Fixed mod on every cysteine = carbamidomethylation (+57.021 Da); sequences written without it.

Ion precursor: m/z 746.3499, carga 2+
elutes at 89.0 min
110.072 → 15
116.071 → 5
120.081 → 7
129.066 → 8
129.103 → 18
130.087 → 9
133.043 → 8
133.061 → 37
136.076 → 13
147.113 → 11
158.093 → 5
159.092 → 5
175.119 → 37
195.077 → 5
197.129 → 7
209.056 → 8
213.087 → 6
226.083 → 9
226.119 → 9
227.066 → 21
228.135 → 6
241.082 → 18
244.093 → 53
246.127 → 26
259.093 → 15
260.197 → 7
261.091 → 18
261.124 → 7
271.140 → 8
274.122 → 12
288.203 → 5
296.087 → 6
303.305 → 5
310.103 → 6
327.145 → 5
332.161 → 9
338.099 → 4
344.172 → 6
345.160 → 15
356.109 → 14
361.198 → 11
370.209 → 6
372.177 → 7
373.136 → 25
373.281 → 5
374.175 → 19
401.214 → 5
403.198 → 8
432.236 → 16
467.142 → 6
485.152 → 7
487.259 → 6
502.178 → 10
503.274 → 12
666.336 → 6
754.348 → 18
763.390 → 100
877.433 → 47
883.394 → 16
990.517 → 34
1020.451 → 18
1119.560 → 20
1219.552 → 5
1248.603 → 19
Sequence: DQEELNPYAAWR
Posterior probability: 0.99
Molecular formula: C66H94N18O22
Theoretical neutral mass: 1490.6790 Da
Share of listed intensity explained: 59%
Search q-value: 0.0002
Protein match: Mitochondrial import inner membrane translocase subunit TIM44 (Timm44, O35857)
Organism: Mus musculus
Neutral mass: 1490.685 Da
Order not shown by the fragments: D1-Q2
Fragment assignments: Imm-Y 136.076, y(1)-NH3 158.093, Imm-W 159.092, y(1) 175.119, b(2)-H2O 226.083, b(2)-NH3 227.066, int(LN) 228.135, int(EE-H2O) 241.082, b(2) 244.093, int(EE) 259.093, int(PY) 261.124, int(PYA) 332.161, y(2)-NH3 344.172, b(3)-NH3 356.109, y(2) 361.198, int(EEL) 372.177, b(3) 373.136, int(PYAA) 403.198, y(3) 432.236, b(4)-NH3 485.152, b(4) 502.178, y(4) 503.274, y(5) 666.336, y(6) 763.390, y(7) 877.433, y(8) 990.517, y(9) 1119.560, y(10) 1248.603

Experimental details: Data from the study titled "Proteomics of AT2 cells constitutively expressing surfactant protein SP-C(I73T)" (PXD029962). Sampled organism(s): Mus musculus. Peptides were produced with trypsin as the protease. Instrument: Q Exactive HF; fragmentation: HCD.